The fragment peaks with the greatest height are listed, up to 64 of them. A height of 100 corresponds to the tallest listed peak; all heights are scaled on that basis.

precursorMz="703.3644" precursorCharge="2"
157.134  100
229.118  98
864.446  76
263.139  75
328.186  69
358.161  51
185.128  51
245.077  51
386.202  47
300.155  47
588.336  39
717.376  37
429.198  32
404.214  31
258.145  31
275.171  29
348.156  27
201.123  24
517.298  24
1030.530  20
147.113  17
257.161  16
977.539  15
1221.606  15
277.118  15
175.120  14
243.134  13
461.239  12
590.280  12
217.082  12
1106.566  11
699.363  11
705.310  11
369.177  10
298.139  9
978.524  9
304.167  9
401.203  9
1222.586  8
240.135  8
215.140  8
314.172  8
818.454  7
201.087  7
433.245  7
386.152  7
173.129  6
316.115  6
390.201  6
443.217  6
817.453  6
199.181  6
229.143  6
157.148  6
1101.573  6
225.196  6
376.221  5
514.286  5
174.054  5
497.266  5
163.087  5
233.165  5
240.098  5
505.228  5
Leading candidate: ALDELFEAIEQK
Chance of being right: 99%
PTMs: none; Backbone bonds with an ion: 10 of 11; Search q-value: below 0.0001; Protein match: Inverted formin-2 (INF2, Q27J81); Species: Homo sapiens; Order taken from the database: A1-L2
Peaks accounted for: 147.113 -> y1+, 157.134 -> a2+, 185.128 -> b2+, 201.087 -> int(EA), 201.123 -> int(LD-CO), 215.140 -> int(EL-CO), 217.082 -> int(DE-CO), 229.118 -> int(LD), 243.134 -> int(EL), 245.077 -> int(DE), 257.161 -> y2-H2O+, 258.145 -> y2-NH3+, 275.171 -> y2+, 277.118 -> int(FE), 300.155 -> b3+, 314.172 -> int(EAI), 348.156 -> int(FEA), 358.161 -> int(LDE), 386.202 -> y3-H2O+, 390.201 -> int(ELF), 401.203 -> a4+, 404.214 -> y3+, 429.198 -> b4+, 443.217 -> int(EAIE), 461.239 -> int(LFEA), 505.228 -> int(DELF), 517.298 -> y4+, 588.336 -> y5+, 699.363 -> y6-H2O+, 717.376 -> y6+, 864.446 -> y7+, 977.539 -> y8+, 1106.566 -> y9+, 1221.606 -> y10+

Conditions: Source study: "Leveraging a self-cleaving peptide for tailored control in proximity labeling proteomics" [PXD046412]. The sample originates from Homo sapiens. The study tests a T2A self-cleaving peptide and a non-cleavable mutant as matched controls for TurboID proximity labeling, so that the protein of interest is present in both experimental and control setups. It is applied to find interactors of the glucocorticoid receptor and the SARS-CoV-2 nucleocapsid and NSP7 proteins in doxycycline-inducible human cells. Sample conditions: material: cells; extract: streptavidin pull-down of biotinylated proteins. The digest was prepared with trypsin. Spectrometer: Q Exactive HF. The software merged each recognised isotope cluster into one peak at charge 1.